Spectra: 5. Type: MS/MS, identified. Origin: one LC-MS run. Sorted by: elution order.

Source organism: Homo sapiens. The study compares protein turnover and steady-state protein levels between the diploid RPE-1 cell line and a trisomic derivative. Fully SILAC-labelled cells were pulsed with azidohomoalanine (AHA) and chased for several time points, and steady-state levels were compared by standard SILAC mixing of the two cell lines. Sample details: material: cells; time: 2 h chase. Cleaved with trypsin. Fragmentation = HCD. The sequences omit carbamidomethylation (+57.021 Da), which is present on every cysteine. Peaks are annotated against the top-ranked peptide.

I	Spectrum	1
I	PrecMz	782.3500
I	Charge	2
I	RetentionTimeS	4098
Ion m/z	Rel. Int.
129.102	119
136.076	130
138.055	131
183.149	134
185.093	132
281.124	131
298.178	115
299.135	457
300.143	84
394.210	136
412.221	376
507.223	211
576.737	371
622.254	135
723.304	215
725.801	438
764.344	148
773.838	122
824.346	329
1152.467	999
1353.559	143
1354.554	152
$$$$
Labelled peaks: y4 at 507.223; y5 +N[Deamidated] at 622.254; y6 +T at 723.304; y7 +T at 824.346; y10 +PCA at 1152.467; y10++ at 576.737; y12 +SN at 1353.559; y13++ +P at 725.801; b3 +LPS at 298.178; b4 +N at 412.221; y1-H2O at 129.102; b4-H2O at 394.210; a2 at 183.149; precursor-NH3++ at 773.838; internal PS at 185.093; internal PSN-H2O at 281.124; internal PSN at 299.135; y12 M+1 at 1354.554
Sequence: LPSNPCATTN[Deamidated]ACEK (90%)

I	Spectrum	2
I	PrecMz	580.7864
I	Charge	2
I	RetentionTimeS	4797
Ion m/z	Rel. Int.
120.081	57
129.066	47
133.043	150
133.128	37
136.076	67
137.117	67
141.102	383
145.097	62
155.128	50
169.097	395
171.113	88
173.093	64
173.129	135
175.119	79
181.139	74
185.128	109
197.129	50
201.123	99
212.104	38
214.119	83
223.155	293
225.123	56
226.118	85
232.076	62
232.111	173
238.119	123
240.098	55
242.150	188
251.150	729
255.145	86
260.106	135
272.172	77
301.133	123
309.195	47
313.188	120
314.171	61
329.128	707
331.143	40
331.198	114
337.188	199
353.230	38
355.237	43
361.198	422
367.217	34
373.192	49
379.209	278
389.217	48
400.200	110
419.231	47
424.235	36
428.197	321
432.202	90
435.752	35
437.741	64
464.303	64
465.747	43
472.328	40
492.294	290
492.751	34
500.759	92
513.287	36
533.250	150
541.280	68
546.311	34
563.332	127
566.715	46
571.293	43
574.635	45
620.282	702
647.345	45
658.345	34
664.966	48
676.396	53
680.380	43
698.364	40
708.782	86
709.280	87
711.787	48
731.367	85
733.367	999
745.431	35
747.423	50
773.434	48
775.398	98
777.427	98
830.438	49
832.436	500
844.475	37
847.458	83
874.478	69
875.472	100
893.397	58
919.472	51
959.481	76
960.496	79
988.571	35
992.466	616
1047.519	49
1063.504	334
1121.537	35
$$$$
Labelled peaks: y1 +R at 175.119; y2 +P at 272.172; y3 +C at 432.202; y4 +T at 533.250; y5 +S at 620.282; y6 +I at 733.367; y7 +V at 832.436; y8 +C at 992.466; y9 +A at 1063.504; b2 +PA at 169.097; b3 +C at 329.128; b4 +V at 428.197; b5 +I at 541.280; y2-NH3 at 255.145; a2 at 141.102; a3 at 301.133; a4 at 400.200; a5 at 513.287; internal IS-CO at 173.129; internal IS at 201.123; internal AC at 232.076; internal CV-CO at 232.111; internal CV at 260.106; internal ACV at 331.143; internal CVI at 373.192; immonium C(cam) at 133.043
Sequence: PACVISTCPR (99%)

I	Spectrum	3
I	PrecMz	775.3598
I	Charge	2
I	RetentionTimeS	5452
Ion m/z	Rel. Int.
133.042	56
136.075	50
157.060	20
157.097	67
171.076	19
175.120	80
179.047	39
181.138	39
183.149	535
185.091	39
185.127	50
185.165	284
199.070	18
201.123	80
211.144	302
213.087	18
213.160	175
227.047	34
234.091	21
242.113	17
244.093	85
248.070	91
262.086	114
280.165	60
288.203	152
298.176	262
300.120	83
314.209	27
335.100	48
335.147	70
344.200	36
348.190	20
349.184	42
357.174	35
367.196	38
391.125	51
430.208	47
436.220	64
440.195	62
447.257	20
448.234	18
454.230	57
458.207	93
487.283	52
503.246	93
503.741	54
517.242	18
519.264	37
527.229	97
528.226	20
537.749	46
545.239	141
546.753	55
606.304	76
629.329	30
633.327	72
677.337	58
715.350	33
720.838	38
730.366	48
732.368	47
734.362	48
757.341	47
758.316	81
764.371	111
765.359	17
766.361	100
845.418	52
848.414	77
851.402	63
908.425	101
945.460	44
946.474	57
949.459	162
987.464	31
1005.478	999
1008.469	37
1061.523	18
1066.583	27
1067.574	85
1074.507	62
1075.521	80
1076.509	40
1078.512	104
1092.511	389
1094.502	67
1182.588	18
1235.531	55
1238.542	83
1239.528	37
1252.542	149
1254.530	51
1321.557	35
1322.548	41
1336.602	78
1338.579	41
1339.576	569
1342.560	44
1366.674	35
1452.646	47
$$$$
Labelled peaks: y1 +R at 175.120; y2 +C at 335.147; y3 +I at 448.234; y5 +SA at 606.304; y6 +A at 677.337; y7 +S at 764.371; y8 +S at 851.402; y9 +G at 908.425; y10 +P at 1005.478; y10++ at 503.246; y11 +S at 1092.511; y11++ at 546.753; y12 +C at 1252.542; y13 +S at 1339.576; y14 +L at 1452.646; b2 +PL at 211.144; b3 +S at 298.176; b4 +C at 458.207; b5 +S at 545.239; y10-H2O at 987.464; y11-H2O at 1074.507; y11-H2O++ at 537.749; y13-H2O at 1321.557; y13-NH3 at 1322.548; b3-H2O at 280.165; b4-H2O at 440.195; b5-H2O at 527.229; a2 at 183.149; a5 at 517.242; internal SP-CO at 157.097; internal SP at 185.091; internal AI at 185.127; internal LS at 201.123; internal SPG at 242.113; internal SC at 248.070; internal SCS at 335.100; immonium C(cam) at 133.042
Sequence: PLSCSPGSSASAICR (99%)

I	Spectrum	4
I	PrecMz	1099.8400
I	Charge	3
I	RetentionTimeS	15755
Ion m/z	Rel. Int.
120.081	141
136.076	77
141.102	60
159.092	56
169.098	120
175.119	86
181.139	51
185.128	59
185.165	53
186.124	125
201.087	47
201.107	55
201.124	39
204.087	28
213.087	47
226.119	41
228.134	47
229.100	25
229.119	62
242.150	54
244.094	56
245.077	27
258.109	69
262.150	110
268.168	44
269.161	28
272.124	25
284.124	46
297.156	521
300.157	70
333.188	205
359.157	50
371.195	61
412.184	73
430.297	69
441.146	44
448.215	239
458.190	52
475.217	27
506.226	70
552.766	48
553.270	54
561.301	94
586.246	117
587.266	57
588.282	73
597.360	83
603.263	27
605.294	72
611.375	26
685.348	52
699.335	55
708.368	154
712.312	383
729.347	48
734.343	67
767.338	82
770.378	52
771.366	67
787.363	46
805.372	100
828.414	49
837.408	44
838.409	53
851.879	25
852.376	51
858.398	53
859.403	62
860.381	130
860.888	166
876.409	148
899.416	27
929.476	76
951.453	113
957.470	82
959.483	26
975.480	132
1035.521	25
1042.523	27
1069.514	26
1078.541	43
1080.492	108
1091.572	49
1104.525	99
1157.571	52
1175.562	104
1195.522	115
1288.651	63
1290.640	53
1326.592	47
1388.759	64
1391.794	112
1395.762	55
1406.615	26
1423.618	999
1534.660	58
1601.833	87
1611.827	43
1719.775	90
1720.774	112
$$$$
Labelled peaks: y1 +R at 175.119; y2 +S at 262.150; y3 +A at 333.188; y4 +D at 448.215; y5 +I at 561.301; y6 +F at 708.368; y7 +E at 837.408; y8 +N at 951.453; y9 +E at 1080.492; y10 +D at 1195.522; y12 +PM at 1423.618; y12++ at 712.312; y15 +PAQ at 1719.775; y15++ at 860.381; b4 at 506.226; b5 +V at 605.294; b6 +E at 734.343; b7 +A at 805.372; b8 +A at 876.409; b9 +V at 975.480; b10 +E at 1104.525; b11 +A at 1175.562; b12 +L at 1288.651; y13-NH3 at 1534.660; y13-H2O++ at 767.338; y15-NH3++ at 851.879; b7-H2O at 787.363; b8-H2O at 858.398; b9-H2O at 957.470; internal PA-CO at 141.102; internal PA at 169.098; internal AL at 185.128; internal EA at 201.087; internal PM-CO at 201.107; internal LS at 201.124; internal DP at 213.087; internal QP at 226.119; internal QV at 228.134; internal PM at 229.100; internal VE at 229.119; internal AAV at 242.150; internal EN at 244.094; internal DE at 245.077; internal EQ at 258.109; internal EAA at 272.124; internal DPA at 284.124; internal PAQ at 297.156; internal VEA at 300.157; internal TEQ at 359.157; internal VEAA at 371.195; internal DPAQ at 412.184; immonium F at 120.081; y7 M+1 at 838.409; y15-NH3++ M+1 at 852.376; b8-H2O M+1 at 859.403; y15++ M+1 at 860.888; y15 M+1 at 1720.774
Sequence: FTEQVEAAVEALSSDPAQPMDENEFIDASR isolated at M+1 (90%)

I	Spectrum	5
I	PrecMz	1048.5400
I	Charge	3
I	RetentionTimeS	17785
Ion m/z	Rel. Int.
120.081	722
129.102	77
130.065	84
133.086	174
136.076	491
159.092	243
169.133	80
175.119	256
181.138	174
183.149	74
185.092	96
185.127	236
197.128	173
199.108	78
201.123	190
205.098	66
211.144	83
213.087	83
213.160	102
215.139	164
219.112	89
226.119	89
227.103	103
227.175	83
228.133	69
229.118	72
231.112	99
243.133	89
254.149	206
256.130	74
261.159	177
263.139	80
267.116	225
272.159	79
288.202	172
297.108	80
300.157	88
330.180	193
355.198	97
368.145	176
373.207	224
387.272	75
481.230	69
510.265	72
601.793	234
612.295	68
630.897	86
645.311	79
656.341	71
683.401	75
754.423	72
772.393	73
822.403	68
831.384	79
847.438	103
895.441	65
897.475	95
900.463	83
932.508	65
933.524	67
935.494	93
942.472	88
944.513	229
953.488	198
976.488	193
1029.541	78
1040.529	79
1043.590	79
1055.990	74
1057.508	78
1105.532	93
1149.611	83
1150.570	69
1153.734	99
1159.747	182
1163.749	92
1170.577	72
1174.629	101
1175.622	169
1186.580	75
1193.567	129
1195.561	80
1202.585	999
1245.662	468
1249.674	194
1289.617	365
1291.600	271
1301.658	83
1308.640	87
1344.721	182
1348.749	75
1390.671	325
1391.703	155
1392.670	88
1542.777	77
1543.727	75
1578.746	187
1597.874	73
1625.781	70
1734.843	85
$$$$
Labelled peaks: y1 +R at 175.119; y2 +I at 288.202; y3 +V at 387.272; y7 at 847.438; y8 +E at 976.488; y9 +E at 1105.532; y10 +P at 1202.585; y10++ at 601.793; y11 +S at 1289.617; y11++ at 645.311; y12 +T at 1390.671; y14 +ST at 1578.746; y16 +GV at 1734.843; b5 at 612.295; b8 +LDI at 953.488; b10 +PV at 1149.611; b2-H2O at 231.112; b3-H2O at 330.180; b7-H2O at 822.403; b8-H2O at 935.494; immonium F at 120.081; immonium Y at 136.076
Sequence: FTVYTLDIPVLFGVSTTSPEETCAQVIR (99%)